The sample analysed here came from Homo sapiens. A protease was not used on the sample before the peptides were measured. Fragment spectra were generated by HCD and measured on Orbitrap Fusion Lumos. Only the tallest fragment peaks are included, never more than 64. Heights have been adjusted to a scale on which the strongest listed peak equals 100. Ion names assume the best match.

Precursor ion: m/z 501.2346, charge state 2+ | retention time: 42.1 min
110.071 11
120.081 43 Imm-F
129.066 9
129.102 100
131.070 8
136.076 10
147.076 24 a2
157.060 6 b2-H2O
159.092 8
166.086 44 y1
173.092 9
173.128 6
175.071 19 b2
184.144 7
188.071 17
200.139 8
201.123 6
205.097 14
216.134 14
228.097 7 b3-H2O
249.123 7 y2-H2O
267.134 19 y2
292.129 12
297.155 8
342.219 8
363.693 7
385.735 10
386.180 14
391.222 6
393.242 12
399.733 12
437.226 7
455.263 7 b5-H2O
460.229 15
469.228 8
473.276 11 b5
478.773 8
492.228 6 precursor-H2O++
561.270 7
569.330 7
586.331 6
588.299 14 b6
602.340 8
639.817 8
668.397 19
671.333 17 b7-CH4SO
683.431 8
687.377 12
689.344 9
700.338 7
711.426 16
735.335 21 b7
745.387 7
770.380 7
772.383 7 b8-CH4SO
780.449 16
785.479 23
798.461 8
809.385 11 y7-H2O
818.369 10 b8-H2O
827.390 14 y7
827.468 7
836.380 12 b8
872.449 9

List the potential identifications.
SSAKVDM(ox)TF (0.99)

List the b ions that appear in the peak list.
b2, b5, b6, b7 and b8.

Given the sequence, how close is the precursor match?
Calculated m/z 501.2341 implies an error of +1.1 ppm.